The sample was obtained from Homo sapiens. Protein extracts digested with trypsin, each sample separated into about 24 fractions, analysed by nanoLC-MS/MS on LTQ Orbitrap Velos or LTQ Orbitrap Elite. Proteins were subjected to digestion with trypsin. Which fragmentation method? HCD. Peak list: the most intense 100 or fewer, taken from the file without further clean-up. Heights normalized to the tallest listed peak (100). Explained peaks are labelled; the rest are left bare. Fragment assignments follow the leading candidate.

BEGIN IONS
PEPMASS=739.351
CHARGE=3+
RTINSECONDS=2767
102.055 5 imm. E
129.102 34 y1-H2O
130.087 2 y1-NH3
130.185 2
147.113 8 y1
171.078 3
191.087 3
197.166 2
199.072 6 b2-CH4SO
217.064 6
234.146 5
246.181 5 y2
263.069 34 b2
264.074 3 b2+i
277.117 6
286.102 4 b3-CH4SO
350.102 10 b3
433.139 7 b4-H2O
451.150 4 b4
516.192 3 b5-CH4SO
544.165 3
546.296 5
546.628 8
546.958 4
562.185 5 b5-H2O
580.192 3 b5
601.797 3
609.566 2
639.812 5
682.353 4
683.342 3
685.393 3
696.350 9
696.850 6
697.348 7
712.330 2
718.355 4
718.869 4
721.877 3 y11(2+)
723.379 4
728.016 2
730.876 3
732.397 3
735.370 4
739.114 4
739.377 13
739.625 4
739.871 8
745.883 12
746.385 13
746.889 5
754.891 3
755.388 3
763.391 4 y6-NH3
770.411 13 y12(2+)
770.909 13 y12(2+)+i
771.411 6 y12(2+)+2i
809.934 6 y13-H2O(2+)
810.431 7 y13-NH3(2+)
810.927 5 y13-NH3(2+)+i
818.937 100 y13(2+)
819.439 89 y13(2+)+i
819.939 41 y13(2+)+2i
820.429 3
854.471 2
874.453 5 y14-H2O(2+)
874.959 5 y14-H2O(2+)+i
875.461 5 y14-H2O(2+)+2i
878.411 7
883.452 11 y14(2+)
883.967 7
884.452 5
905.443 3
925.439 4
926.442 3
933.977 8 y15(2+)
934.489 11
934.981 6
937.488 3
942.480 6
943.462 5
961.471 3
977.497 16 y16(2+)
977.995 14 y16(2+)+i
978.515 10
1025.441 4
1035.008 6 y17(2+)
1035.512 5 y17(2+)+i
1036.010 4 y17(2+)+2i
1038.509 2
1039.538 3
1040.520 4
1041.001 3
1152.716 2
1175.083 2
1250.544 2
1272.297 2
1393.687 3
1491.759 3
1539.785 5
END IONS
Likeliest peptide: M(ox)DSTEPPYSQKRYEEIVK
Conf.: 90%
Mods: oxidation on M1; Molecular formula: C96H150N24O34S; Explained intensity: 63%; Measured neutral mass: 2215.031 Da; Residues whose order the peaks leave open: Y8-I16